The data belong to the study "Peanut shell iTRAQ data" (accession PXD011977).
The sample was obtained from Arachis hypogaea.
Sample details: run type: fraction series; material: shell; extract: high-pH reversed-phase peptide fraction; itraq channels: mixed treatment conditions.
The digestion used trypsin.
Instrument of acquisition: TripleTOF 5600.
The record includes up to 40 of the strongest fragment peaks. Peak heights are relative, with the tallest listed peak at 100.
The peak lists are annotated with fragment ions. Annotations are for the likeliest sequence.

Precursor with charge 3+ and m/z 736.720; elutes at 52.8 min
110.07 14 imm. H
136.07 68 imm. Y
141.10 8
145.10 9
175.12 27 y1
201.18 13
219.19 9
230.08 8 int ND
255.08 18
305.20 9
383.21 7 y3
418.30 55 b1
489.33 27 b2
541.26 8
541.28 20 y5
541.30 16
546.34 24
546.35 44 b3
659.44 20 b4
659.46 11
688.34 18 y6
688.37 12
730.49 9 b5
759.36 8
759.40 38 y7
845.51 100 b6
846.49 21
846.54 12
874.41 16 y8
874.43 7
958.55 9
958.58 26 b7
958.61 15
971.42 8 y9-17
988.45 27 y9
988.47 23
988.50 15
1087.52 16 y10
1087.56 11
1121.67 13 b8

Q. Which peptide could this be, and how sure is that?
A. (itraq8)-LAGLADLYVNDAFGTAHR
Conf.: near certain

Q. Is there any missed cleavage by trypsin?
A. There are none.

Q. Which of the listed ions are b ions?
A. b1, b2, b3, b4, b5, b6, b7 and b8.

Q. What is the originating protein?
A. Phosphoglycerate kinase (Ahy_B08g090732, A0A444Y0J8), residues 138 to 155; it is shared, with other genes numbering 1.

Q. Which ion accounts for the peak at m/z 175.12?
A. m/z 175.12 = y1; the last residue (R), charge 1+.